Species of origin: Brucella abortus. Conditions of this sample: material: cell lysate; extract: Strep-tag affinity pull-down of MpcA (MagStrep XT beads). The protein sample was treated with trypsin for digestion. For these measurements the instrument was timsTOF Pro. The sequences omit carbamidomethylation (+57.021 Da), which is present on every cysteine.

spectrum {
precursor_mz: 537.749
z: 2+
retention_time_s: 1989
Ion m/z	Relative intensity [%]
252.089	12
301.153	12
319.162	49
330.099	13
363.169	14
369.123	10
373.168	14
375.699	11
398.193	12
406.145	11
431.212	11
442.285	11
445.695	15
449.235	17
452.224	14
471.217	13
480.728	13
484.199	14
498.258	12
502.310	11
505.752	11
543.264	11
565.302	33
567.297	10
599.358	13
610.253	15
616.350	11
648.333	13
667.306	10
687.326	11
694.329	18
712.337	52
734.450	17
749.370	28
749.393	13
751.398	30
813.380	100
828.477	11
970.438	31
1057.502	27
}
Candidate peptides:
  NFTM[Oxidation]FVN[Deamidated]GK 85%
  something unlisted 15%
Molecular formula: C48H71N11O15S; Share of listed intensity explained: 41%; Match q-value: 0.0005; Measured neutral mass: 1073.483 Da
Annotated peaks:
- 301.153: y3-H2O
- 319.162: y3
- 363.169: b3
- 398.193: y7-H2O(2+)
- 480.728: y8(2+)
- 505.752: p-CH4SO(2+)
- 565.302: y5
- 648.333: y6-CH4SO
- 712.337: y6
- 813.380: y7